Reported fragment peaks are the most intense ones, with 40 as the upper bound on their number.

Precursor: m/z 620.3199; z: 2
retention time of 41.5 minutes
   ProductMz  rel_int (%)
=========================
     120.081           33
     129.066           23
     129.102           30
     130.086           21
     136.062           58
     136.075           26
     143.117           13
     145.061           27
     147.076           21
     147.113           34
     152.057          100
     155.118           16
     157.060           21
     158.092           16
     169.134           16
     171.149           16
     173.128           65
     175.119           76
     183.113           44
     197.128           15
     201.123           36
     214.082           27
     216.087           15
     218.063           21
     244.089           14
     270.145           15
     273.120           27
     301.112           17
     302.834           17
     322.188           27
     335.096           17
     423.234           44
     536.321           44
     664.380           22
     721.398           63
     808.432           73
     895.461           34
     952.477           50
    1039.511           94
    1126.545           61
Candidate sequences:
  ISSGSSGQLTFR: 99%
PTMs: none | Molecular formula: C52H86N16O19 | Theoretical neutral mass: 1238.6255 Da | Precursor mass error: -0.2 ppm | Matched intensity: 61% | Bonds covered: 11 of 11 | From protein: Putative minor fimbrial subunit PmfE (pmfE, P53522) | Organism: Proteus mirabilis | Termini: one end was not made by the enzyme | Order not shown by the fragments: none
Fragment annotation: 175.12 (y1), 322.19 (y2), 423.23 (y3), 536.32 (y4), 664.38 (y5), 721.40 (y6), 808.43 (y7), 895.46 (y8), 952.48 (y9), 1039.51 (y10), 1126.55 (y11), 201.12 (b2), 158.09 (y1-NH3), 183.11 (b2-H2O), 270.15 (b3-H2O), 173.13 (a2), 145.06 (int(SG)), 273.12 (int(SGQ)), 120.08 (imm F)

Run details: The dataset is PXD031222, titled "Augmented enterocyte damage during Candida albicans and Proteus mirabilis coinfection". The study covers Candida albicans and Proteus mirabilis HI4320. Sample conditions: strain: HI4320; medium: KBM cell culture medium; treatment: none (unconditioned medium); time: 5 h. Peptides were produced with trypsin as the protease. Which instrument? Q Exactive HF.